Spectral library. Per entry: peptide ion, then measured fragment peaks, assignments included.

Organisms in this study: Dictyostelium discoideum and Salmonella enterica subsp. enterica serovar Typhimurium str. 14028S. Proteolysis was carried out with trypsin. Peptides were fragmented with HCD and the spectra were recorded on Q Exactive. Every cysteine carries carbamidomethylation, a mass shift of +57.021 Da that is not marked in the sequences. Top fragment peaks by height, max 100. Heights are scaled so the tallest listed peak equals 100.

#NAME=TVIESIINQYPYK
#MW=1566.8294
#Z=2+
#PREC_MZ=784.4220
  201.123/100% = b2
  173.128/97% = a2
  407.227/64% = y3
  925.475/46% = y7
  243.133/30% = internal-IE
  1125.593/29% = y9
  812.392/28% = y6
  570.287/27% = y4
  1254.637/23% = y10
  215.138/20% = internal-IE-CO
  314.207/18% = b3
  312.156/18% = internal-IES-H2O
  1367.708/17% = y11
  147.112/16% = y1
  129.102/15% = y1-H2O
  330.165/15% = internal-IES
  120.081/13%
  233.127/13% = internal-YP-CO
  159.091/13%
  1038.535/12%
  1255.609/12%
  1126.580/11%
  243.108/11% = internal-NQ
  443.248/11% = b4
  261.122/11% = internal-YP
  136.075/10% = Imm-Y
  899.429/9%
  300.156/9%
  101.071/9% = Imm-Q
  512.269/6% = b5-H2O
  425.237/5% = b4-H2O
  227.174/5% = internal-II
  795.358/5% = y6-NH3
  233.164/5%
  175.119/5%
  310.173/5% = y2
  200.139/4%
  185.164/4% = internal-VI-CO
  519.254/4% = internal-INQY
  389.218/4% = y3-H2O
  813.384/4%
  213.159/4% = internal-VI
  901.507/4%
  383.226/4%
  1108.550/4% = y9-NH3
  1120.582/4%
  556.310/4%
  102.055/4% = Imm-E
  130.086/4% = y1-NH3
  681.310/4%
  199.180/4% = internal-II-CO
  110.071/4%
  1236.575/3%
  119.049/3%
  829.483/3%
  530.277/3% = b5
  197.128/3%
  365.217/3%
  356.191/3% = internal-INQ
  215.116/3%
  900.519/3%
  494.255/3%
  605.322/3%
  296.194/3% = b3-H2O
  235.108/3%
  424.182/3% = internal-YPY
  935.465/3%
  961.440/3%
  359.120/3%
  406.172/3% = internal-NQY
  570.365/3%
  127.086/3%
  416.259/3%
  645.268/3%
  183.113/3% = b2-H2O
  413.202/2%
  650.598/2%
  133.042/2%
  102.832/2%
  202.082/2%
  126.404/2%
  112.551/2%
//
Assignment confidence: very high

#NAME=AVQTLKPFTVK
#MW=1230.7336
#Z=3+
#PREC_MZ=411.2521
  143.118/100% = a2
  129.102/79% = y1-H2O
  120.081/50% = Imm-F
  591.350/40% = y5
  298.176/33%
  147.113/33% = y1
  368.227/28%
  522.316/26% = y9-H2O^2
  522.811/25% = y9-NH3^2
  280.165/23%
  130.086/21% = y1-NH3
  171.113/20% = b2
  185.092/17%
  211.144/14%
  101.071/13% = Imm-Q
  187.144/11% = internal-TL-CO
  119.049/11%
  719.448/11% = y6
  176.020/11%
  212.103/11% = internal-QT-H2O
  247.949/10%
  513.311/10%
  183.150/10%
  265.959/9%
  136.076/9%
  246.181/9% = y2
  346.175/9% = internal-PFT
  347.228/8% = y3
  348.547/8%
  233.164/8%
  201.123/7% = internal-TV
  513.805/7%
  166.086/6%
  369.125/6%
  110.071/6%
  203.941/6%
  173.128/6% = internal-TV-CO
  175.118/6%
  531.321/6% = y9^2
  360.225/6% = y6^2
  933.568/5% = y8
  467.293/5% = y8^2
  832.524/5% = y7
  573.336/3% = y5-H2O
  157.097/3%
  427.231/3%
  129.055/3%
  140.071/3%
  228.134/3% = internal-VQ
  781.421/3%
  242.186/3% = internal-LK
  328.164/3% = internal-PFT-H2O
  324.229/3%
  379.207/3%
  390.723/3%
  560.301/3%
  213.087/3%
  327.077/3%
  245.128/2% = internal-PF
  435.267/2%
  217.133/2% = internal-PF-CO
  492.289/2%
  494.298/2% = y4
  453.280/2%
  383.264/2%
  215.139/2% = internal-TL
  351.712/2% = y6-NH3^2
  369.986/2%
  336.694/2%
  333.173/2%
  184.107/2%
  673.374/2%
  160.042/2%
  561.289/2%
  120.072/2%
  688.405/2%
  155.118/2%
  211.107/2%
  230.113/2% = internal-QT
  413.205/2%
  298.142/2%
  571.844/2% = y10-H2O^2
  252.036/2%
  290.968/2%
  333.106/2%
  117.066/2%
  325.184/2% = internal-QTL-H2O
  258.142/2%
  185.164/2%
  426.261/2%
  343.198/2% = internal-QTL
  133.086/2%
  799.438/2%
  111.044/1%
  307.177/1%
  203.101/1%
  242.148/1%
  261.985/1%
  348.678/1%
  339.077/1%
//
Assignment confidence: very high